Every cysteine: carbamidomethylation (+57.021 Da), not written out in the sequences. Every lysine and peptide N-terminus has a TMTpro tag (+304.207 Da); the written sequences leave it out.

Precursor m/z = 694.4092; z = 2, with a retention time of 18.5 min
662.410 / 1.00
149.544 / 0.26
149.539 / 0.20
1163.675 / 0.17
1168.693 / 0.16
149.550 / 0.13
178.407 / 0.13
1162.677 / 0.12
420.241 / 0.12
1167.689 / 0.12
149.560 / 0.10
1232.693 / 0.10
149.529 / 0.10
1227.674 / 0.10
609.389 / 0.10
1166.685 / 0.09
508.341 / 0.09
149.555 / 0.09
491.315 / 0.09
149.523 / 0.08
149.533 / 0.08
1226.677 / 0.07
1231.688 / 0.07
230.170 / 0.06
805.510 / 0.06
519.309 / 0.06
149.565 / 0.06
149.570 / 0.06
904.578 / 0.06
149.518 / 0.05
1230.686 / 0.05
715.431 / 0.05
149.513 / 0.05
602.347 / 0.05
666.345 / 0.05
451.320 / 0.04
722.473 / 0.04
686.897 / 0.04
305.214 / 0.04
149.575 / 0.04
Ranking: {"DVM[Oxidation]ITGK": "strong, 90%"}
Modifications: oxidation on M3
Molecular formula: C48[13C]14H108N10[15N]4O18S
Intensity explained: 42%
Backbone bonds with an ion: 6 of 6
Protein's organism: Homo sapiens
Measured neutral mass: 1386.804 Da
Explained peaks: {"whole tag": 305.214, "b1": 420.241, "y1": 451.320, "a2": 491.315, "y2": 508.341, "b2": 519.309, "b3-CH4SO": 602.347, "y3": 609.389, "parent-CH4SO 2+": 662.410, "b3": 666.345, "b4-CH4SO": 715.431, "y4": 722.473, "y5-CH4SO": 805.510, "y6-CH4SO": 904.578}

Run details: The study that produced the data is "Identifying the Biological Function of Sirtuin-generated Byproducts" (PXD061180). The biological source of the sample is Homo sapiens. Sample conditions: strain: HCT116; material: cell lysate; extract: soluble fraction after 48-58 °C heat gradient; multiplexed treatments: water control, O-acetyl-ADP-ribose, ADP-ribose, nicotinamide, NAD, AMP (1 mM each). Digestion was done with trypsin. The mass spectrometer used was Orbitrap Fusion Lumos, with HCD as the fragmentation method.